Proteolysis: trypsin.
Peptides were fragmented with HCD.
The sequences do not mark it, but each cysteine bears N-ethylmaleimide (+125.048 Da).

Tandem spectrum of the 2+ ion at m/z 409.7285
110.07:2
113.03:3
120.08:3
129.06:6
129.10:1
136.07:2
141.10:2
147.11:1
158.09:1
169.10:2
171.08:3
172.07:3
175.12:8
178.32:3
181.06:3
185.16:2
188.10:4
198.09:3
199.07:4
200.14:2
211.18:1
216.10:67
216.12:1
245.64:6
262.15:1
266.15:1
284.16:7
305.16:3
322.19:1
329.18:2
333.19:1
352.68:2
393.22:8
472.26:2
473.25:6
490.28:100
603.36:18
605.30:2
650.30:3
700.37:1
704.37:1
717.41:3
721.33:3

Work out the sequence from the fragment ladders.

With m/z 409.7285 and charge 2+, the precursor has a neutral mass of 817.442 Da.

y ladder from the C-terminus, baseline water + proton = 19.018:
y1 175.12: +156.10 = R
y2 322.19: +147.07 = F
y3 393.22: +71.03 = A
y4 490.28: +97.06 = P
y5 603.36: +113.08 = L/I
y6 717.41: +114.05 = N
The whole peptide (MH+) lies 101.04 above the last y ion, matching T

We read the b series from the N-terminus, starting from a proton (1.007):
b2 216.10: +215.09 = a gap that could be N + T, or Q + S
b3 329.18: +113.08 = L/I

The peptide matched here is TNIPAFR; its mass is calculated as 817.445 Da. The mass differences alone cannot distinguish L from I.

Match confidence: 99%
What each peak is: y4+ (490.28), b2+ (216.10), y5+ (603.36), y1+ (175.12), y3+ (393.22), y4-NH3+ (473.25), y4++ (245.64), a2+ (188.10), b2-NH3+ (199.07), b2-H2O+ (198.09), y2-NH3+ (305.16), imm(F) (120.08), y6+ (717.41), int PA (169.10), b3+ (329.18), int PA-CO (141.10), y4-H2O+ (472.26), y1-NH3+ (158.09), y6-NH3+ (700.37), y2+ (322.19)